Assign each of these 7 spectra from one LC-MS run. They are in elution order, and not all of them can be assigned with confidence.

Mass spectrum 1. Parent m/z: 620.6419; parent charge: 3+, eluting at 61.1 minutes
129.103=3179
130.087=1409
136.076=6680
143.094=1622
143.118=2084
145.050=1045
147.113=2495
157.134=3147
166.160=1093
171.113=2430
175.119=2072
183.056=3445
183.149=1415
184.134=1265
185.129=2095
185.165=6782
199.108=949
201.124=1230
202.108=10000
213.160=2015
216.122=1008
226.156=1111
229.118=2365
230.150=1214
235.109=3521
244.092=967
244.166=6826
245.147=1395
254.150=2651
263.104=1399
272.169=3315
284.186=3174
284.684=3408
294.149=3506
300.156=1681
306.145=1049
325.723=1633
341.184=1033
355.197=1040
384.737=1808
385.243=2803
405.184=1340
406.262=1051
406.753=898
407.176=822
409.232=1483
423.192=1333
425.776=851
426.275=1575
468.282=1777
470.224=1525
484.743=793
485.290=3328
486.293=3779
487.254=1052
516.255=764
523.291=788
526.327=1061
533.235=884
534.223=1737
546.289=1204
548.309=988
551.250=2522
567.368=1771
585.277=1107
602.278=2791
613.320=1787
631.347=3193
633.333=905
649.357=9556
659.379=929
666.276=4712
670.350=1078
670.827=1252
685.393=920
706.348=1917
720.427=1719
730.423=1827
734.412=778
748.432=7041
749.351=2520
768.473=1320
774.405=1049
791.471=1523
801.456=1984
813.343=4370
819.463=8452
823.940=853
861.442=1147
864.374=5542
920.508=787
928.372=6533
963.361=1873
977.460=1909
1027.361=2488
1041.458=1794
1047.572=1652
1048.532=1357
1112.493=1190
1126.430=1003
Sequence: EK(+14.02)LTYVALDFDQEM(+15.99)K
Confidence: 0.60
Alternative assignments: E(+14.02)KLTYVALDFDQEM(+15.99)K (confidence 0.30)
The peaks do not settle the modification site.
Protein: Actin (ACT1, D7FQK6); Observed mass: 1858.904 Da
What each peak is, taking the likeliest candidate:
y1-H2O	129.103
y1-NH3	130.087
Imm-Y	136.076
internal-VA-CO	143.118
y1	147.113
internal-AL-CO	157.134
internal-VA	171.113
internal-AL	185.129
internal-LD-CO	201.124
internal-LD	229.118
y2-CH4SO	230.150
internal-DF-CO	235.109
internal-DQ	244.092
a2	244.166
b2-H2O	254.150
internal-DF	263.104
y2	294.149
internal-ALD	300.156
b3	385.243
y3-H2O	405.184
y6^2	407.176
y3	423.192
b4-H2O	468.282
b4	486.293
y4-CH4SO	487.254
y4-H2O	533.235
y4-NH3	534.223
y4	551.250
y5-CH4SO	602.278
b5-H2O	631.347
b5	649.357
y5	666.276
y6-CH4SO	749.351
a7	791.471
b7-H2O	801.456
y6	813.343
b7	819.463
y7-CH4SO	864.374
y7	928.372
y8-CH4SO	977.460
y8	1041.458
b9	1047.572
y9	1112.493

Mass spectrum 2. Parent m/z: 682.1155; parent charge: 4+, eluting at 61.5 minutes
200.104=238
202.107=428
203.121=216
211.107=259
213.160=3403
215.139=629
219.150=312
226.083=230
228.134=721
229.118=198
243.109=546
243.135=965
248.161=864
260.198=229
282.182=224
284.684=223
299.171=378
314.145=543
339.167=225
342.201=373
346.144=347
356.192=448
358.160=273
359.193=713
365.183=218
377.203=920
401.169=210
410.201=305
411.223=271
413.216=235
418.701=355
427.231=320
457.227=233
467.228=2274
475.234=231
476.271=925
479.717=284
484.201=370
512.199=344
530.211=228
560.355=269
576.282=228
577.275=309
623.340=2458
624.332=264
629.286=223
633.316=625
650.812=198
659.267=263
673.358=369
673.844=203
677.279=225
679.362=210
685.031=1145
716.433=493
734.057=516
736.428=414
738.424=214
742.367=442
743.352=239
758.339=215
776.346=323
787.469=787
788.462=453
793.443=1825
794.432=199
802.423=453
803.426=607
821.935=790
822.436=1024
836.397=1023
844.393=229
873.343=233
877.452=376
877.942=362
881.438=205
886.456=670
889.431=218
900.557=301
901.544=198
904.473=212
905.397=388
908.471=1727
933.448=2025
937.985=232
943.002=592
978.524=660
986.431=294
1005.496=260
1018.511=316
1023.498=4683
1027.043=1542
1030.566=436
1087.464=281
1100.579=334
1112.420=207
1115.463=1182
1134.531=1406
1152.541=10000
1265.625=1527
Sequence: INQAVFPALQ(+0.98)GGPHEHQIAGVATQLK
Confidence: 0.65
Alternative assignments: INQAVFPALQGGPHEHQ(+0.98)IAGVATQLK (confidence 0.30)
The peaks do not settle the modification site.
Protein: Serine hydroxymethyltransferase (SHMT2, D8LFD6); Observed mass: 2724.433 Da
What each peak is, taking the likeliest candidate:
b2-NH3	211.107
b2	228.134
y2	260.198
b3-NH3	339.167
b3	356.192
b4-NH3	410.201
b4	427.231
b6	673.358
y20^3	685.031
y7	716.433
y21^3	734.057
y8	787.469
y16^2	821.935
y16^2 13C	822.436
y17-H2O^2	877.452
y17-NH3^2	877.942
y17^2	886.456
y9	900.557
y18^2	943.002
y19^2	978.524
b19^2	1005.496
y20^2	1027.043
y21^2	1100.579

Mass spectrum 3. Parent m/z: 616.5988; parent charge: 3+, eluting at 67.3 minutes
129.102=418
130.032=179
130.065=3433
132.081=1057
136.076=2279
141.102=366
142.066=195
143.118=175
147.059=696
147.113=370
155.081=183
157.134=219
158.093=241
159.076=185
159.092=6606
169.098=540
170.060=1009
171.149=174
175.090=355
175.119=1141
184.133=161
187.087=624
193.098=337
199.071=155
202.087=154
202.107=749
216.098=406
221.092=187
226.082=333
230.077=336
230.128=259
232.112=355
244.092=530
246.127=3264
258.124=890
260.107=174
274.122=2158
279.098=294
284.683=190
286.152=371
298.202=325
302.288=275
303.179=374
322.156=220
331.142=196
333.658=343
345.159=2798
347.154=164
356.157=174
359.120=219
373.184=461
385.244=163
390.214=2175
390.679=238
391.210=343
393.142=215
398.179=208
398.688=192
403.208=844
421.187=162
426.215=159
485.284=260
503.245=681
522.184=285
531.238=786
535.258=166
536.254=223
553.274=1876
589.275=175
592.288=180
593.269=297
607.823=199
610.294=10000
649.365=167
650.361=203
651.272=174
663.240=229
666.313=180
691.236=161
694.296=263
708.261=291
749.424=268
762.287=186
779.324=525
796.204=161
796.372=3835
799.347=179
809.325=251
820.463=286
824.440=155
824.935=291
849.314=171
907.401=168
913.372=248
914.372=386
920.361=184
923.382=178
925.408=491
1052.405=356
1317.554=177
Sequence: C(+71.04)VAWYDNEWGYSQR
Confidence: 0.70
Observed mass: 1846.775 Da
What each peak is:
Imm-Y	136.076
a1	147.059
y1-NH3	158.093
Imm-W	159.092
y1	175.119
internal-GY-CO	193.098
internal-SQ	216.098
internal-GY	221.092
internal-NE-H2O	226.082
internal-DN	230.077
internal-AW-CO	230.128
internal-NE	244.092
a2	246.127
internal-AW	258.124
b2	274.122
internal-YD	279.098
y2-NH3	286.152
y2	303.179
b3	345.159
internal-DNE	359.120
y3-NH3	373.184
y3	390.214
internal-YDN	393.142
y6^2	398.688
internal-AWY	421.187
a4	503.245
internal-YDNE	522.184
b4	531.238
y4-H2O	535.258
y4-NH3	536.254
y4	553.274
y5-H2O	592.288
y5-NH3	593.269
y5	610.294
b5	694.296
y12-NH3^2	779.324
y6	796.372
b6	809.325
y7-H2O	907.401
b7	923.382
y7	925.408
b8	1052.405
y10	1317.554

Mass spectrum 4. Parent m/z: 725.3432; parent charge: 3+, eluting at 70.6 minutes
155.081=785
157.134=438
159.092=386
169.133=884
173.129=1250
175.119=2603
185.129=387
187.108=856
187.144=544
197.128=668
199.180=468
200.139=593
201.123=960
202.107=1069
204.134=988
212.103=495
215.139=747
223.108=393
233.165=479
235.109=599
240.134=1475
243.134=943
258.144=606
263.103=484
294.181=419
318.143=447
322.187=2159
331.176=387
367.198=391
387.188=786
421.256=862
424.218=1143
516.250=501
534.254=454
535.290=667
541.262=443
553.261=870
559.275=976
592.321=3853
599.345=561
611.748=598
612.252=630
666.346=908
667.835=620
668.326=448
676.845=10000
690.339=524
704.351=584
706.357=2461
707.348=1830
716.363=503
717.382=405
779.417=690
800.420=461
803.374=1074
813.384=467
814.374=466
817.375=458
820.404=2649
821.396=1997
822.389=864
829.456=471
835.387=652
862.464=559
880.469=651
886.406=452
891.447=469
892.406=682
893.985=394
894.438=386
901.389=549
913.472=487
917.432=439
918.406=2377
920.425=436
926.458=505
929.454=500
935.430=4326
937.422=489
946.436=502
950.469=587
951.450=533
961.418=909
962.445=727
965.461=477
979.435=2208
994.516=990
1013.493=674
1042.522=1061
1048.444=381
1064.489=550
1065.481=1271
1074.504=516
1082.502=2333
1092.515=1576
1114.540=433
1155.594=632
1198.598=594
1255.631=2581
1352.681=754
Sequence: GSIEFKDDSLFNNN(+0.98)GNVFR
Confidence: 0.80
Alternative assignments: GSIEFKDDSLFN(+0.98)NNGNVFR (confidence 0.15)
The peaks do not settle the modification site.
Protein: Uncharacterized protein (Esi_0115_0034, D7FHY2); Observed mass: 2173.008 Da
What each peak is, taking the likeliest candidate:
y1	175.119
b3-H2O	240.134
b3	258.144
y2	322.187
b4	387.188
y3	421.256
b5-H2O	516.250
b5	534.254
y5	592.321
y6	707.348
y7	821.396
b8	892.406
y8-NH3	918.406
y8	935.430
b9-H2O	961.418
b9	979.435
y9-NH3	1065.481
b10-H2O	1074.504
y9	1082.502
b10	1092.515

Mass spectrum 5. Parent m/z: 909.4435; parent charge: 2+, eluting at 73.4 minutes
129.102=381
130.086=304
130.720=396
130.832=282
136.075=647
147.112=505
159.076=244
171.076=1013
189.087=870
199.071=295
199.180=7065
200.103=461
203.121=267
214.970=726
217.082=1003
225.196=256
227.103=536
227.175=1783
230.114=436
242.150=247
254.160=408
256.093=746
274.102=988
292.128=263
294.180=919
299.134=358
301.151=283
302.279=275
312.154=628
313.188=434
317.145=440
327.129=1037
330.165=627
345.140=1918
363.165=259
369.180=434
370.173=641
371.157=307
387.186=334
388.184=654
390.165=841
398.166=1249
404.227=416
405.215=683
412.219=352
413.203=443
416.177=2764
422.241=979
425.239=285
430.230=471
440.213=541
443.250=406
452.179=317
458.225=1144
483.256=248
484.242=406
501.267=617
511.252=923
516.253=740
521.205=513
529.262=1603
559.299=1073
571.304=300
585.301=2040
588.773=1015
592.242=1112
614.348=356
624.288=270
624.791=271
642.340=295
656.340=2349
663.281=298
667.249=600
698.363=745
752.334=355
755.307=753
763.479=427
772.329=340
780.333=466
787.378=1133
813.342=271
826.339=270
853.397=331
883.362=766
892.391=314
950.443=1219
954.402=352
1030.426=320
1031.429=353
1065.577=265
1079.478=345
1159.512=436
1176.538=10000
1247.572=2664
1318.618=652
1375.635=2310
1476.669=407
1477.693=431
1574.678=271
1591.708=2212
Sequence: LIN(+0.98)TGAAPEYMAYQFK
Confidence: 0.99
Modifications: deamidation on N3; Protein: Glyceraldehyde-3-phosphate dehydrogenase (GAP, D7FSU9); Observed mass: 1816.872 Da; Residues whose order the peaks leave open: none
What each peak is:
y1-H2O	129.102
y1-NH3	130.086
Imm-Y	136.075
y1	147.112
internal-TG	159.076
internal-N(+0.98)T-CO	189.087
internal-N(+0.98)T-H2O	199.071
a2	199.180
internal-GAA	200.103
internal-N(+0.98)T	217.082
internal-PE	227.103
b2	227.175
internal-TGA	230.114
internal-N(+0.98)TG-H2O	256.093
internal-N(+0.98)TG	274.102
internal-YQ	292.128
y2	294.180
internal-TGAA	301.151
internal-IN(+0.98)T-H2O	312.154
internal-IN(+0.98)T	330.165
internal-N(+0.98)TGA	345.140
internal-AYQ	363.165
internal-IN(+0.98)TG	387.186
internal-PEY	390.165
y3-H2O	404.227
y3-NH3	405.215
y3	422.241
b4-H2O	425.239
b4	443.250
internal-PEYM	521.205
b6	571.304
y4	585.301
y9^2	588.773
internal-PEYMA	592.242
a7	614.348
y10^2	624.288
y10^2 13C	624.791
b7	642.340
y5	656.340
internal-PEYMAY	755.307
y6	787.378
y7	950.443
y8	1079.478
y9-NH3	1159.512
y9	1176.538
y10	1247.572
y11	1318.618
y12	1375.635
y13	1476.669
y14-NH3	1574.678
y14	1591.708

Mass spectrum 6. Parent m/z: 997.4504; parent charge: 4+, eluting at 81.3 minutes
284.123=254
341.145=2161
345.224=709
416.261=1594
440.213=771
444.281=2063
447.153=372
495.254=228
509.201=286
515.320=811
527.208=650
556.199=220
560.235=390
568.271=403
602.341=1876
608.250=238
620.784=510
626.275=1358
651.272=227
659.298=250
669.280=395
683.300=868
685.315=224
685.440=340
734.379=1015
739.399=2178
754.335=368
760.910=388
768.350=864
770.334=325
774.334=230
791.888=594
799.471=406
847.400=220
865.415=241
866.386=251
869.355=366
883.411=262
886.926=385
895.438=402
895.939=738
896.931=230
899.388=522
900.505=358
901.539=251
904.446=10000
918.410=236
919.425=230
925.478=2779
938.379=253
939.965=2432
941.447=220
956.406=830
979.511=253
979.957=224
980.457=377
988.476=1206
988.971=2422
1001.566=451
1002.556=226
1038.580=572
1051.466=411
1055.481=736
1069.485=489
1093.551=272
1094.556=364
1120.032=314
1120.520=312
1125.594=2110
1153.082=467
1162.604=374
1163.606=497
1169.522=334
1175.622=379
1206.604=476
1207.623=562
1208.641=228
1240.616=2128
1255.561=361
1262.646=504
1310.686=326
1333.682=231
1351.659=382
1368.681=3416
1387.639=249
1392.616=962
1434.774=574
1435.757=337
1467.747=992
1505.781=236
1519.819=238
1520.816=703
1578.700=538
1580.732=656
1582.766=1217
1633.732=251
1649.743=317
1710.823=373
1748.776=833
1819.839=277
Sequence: DDSHTIVMGVNAETYDPSM(+15.99)DLVSC(+57.02)ASC(+71.04)TTNGLAPTVK
Confidence: 0.85
Alternative assignments: DDSHTIVMGVNAETYDP(+15.99)SMDLVSC(+57.02)ASC(+71.04)TTNGLAPTVK (confidence 0.05)
The peaks do not settle the modification site.
Modifications: oxidation on M19, carbamidomethylation on C24 and propionamide on C27; Protein: Glyceraldehyde-3-phosphate dehydrogenase (GAP, D7FSU9); Observed mass: 3985.772 Da; Residues whose order the peaks leave open: D1-T5, T14-Y15, P17-V22, S23-C24, N30-L32, P34-K37
What each peak is, taking the likeliest candidate:
y4	444.281
y5	515.320
b5	556.199
b12^2	620.784
b6-H2O	651.272
b6	669.280
b13^2	685.315
b7	768.350
y8	799.471
b8	899.388
y9	900.505
b9	956.406
y10	1001.566
b10	1055.481
y21^2	1120.032
b11	1169.522
y11	1175.622
y12	1262.646
y13	1333.682
y15	1580.732
b15	1633.732
b16	1748.776

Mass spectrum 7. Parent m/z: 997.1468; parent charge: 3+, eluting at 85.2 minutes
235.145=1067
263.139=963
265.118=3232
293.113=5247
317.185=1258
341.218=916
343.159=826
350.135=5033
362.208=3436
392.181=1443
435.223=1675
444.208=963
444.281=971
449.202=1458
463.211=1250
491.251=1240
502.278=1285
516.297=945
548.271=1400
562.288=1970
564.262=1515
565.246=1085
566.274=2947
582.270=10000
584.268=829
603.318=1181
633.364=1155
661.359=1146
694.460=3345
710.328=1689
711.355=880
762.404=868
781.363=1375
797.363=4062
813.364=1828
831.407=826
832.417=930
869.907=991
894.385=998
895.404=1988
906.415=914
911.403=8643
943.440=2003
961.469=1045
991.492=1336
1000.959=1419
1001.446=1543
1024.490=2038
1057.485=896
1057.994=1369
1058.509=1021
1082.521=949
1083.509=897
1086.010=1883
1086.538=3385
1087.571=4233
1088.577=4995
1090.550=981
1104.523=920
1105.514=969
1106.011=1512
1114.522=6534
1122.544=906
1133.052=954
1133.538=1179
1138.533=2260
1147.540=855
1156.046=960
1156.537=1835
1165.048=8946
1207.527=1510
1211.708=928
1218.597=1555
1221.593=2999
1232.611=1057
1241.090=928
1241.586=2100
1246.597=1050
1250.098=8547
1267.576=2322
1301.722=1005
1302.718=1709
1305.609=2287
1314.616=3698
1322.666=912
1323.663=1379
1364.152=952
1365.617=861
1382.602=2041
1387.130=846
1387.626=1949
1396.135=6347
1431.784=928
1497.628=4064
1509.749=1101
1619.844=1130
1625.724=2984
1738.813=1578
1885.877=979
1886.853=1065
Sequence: VVYEGLTGGLDFLKDDENINSQPFM(+31.99)R
Confidence: 0.85
Modifications: dioxidation on M25; Protein: Ribulose bisphosphate carboxylase large chain (rbcL, P24313); Observed mass: 2988.419 Da; Residues whose order the peaks leave open: G9-L10, P23-R26
What each peak is:
internal-VY-CO	235.145
internal-VY	263.139
internal-YE-CO	265.118
internal-YE	293.113
internal-GGLD	343.159
internal-YEG	350.135
b3	362.208
internal-VYE	392.181
internal-VYEG	449.202
b4	491.251
b5	548.271
y4-H2O	564.262
y4-NH3	565.246
y4	582.270
a6	633.364
b6	661.359
y5	710.328
b7	762.404
y6	797.363
y13^2	813.364
y14^2	869.907
y7-NH3	894.385
y7	911.403
y15^2	943.440
y16^2	1000.959
y8	1024.490
y18^2	1086.010
b11-H2O	1086.538
y19-H2O^2	1105.514
y19-NH3^2	1106.011
y19^2	1114.522
y9	1138.533
y20-H2O^2	1156.046
y20-NH3^2	1156.537
y20^2	1165.048
y21^2	1221.593
y22-H2O^2	1241.090
y22-NH3^2	1241.586
y22^2	1250.098
y10	1267.576
y23-H2O^2	1305.609
y23^2	1314.616
y11	1382.602
y24-H2O^2	1387.130
y24-NH3^2	1387.626
y24^2	1396.135
y12	1497.628
y13	1625.724
y14	1738.813
y15	1885.877

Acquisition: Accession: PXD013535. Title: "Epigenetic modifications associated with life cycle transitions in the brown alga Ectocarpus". Source organism: Ectocarpus siliculosus. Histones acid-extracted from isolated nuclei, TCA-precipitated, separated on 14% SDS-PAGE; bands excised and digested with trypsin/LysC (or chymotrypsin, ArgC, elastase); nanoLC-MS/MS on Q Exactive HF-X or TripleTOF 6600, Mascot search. Sample conditions: strain: Ec32; material: histones from isolated nuclei; extract: acid-extracted histones, SDS-PAGE gel band, protease digest. Protease for the digest: trypsin. For these measurements the instrument was Q Exactive HF-X and fragmentation was done by HCD.